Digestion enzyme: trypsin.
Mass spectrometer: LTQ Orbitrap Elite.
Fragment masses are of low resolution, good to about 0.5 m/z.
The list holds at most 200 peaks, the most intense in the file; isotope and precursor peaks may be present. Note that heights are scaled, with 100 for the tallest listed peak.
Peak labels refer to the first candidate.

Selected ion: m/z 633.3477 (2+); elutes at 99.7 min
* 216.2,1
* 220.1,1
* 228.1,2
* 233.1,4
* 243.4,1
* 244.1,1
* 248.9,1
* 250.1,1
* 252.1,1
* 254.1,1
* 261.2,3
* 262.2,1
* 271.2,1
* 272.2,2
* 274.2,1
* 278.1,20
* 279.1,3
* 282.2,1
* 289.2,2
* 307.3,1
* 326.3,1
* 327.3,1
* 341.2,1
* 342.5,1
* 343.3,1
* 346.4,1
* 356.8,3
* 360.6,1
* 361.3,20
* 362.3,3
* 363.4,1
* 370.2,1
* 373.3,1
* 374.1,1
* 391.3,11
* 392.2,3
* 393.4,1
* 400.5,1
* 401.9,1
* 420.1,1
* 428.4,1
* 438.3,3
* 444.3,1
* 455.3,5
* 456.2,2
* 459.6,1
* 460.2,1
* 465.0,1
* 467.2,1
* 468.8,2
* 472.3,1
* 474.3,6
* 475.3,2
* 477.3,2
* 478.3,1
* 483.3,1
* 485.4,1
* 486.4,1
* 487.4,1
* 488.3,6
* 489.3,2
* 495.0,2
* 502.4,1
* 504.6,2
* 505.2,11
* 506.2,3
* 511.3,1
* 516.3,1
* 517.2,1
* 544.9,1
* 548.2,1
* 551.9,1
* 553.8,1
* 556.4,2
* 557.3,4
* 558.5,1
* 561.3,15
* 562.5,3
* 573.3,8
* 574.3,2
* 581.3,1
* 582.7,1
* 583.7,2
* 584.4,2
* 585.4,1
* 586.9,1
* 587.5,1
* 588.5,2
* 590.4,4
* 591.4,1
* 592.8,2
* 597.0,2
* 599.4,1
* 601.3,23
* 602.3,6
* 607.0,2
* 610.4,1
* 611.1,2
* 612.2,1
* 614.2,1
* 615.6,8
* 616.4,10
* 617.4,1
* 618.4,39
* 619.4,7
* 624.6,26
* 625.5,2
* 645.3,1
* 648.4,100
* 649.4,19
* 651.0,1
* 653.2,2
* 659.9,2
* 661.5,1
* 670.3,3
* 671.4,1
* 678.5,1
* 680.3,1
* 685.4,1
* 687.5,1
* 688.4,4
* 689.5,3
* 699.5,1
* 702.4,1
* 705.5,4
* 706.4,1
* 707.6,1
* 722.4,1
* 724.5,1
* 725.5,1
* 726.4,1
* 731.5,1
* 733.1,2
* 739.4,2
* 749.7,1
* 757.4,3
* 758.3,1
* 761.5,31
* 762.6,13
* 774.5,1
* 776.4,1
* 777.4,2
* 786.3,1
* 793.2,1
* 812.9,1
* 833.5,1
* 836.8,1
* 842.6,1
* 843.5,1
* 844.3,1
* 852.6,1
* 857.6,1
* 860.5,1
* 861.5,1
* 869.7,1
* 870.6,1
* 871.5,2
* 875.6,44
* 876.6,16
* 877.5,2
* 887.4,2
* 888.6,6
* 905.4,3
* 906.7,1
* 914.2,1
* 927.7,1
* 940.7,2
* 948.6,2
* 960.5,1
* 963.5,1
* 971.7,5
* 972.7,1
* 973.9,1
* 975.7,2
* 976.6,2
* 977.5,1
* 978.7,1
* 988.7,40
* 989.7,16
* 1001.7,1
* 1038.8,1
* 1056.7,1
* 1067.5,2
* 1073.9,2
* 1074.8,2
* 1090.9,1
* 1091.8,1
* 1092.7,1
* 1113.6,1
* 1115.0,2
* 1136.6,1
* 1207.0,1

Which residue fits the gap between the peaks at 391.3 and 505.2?
The observed gap, 113.9, agrees with the residue mass of asparagine (N), 114.0.

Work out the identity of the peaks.
361.3 (y3 +SVR); 474.3 (y4 +I); 561.3 (y5 +S); 648.4 (y6 +S); 761.5 (y7 +I); 875.6 (y8 +N); 438.3 (y8^2+); 988.7 (y9 +L); 278.1 (b2 +YN); 391.3 (b3 +L); 505.2 (b4 +N); 618.4 (b5 +I); 705.5 (b6 +S); 905.4 (b8 +SI); 971.7 (y9-NH3); 261.2 (b2-NH3); 488.3 (b4-NH3); 601.3 (b5-NH3); 688.4 (b6-NH3); 888.6 (b8-NH3); 590.4 (a5); 624.6 (precursor-H2O^2+); 362.3 (y3 isotope); 392.2 (b3 isotope); 475.3 (y4 isotope); 489.3 (b4-NH3 isotope); 506.2 (b4 isotope); 562.5 (y5 isotope); 602.3 (b5-NH3 isotope); 619.4 (b5 isotope); 649.4 (y6 isotope); 706.4 (b6 isotope); 762.6 (y7 isotope); 876.6 (y8 isotope); 972.7 (y9-NH3 isotope); 989.7 (y9 isotope)

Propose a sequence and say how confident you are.
YNLNISSISVR [almost certain, 99%]

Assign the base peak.
The m/z 648.4 peak is y6, meaning the last 6 residues (SSISVR), charge 1+.

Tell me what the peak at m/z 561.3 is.
m/z 561.3 represents y5, namely the last 5 residues (SISVR), charge 1+.

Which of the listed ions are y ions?
y3, y4, y5, y6, y7, y8 and y9.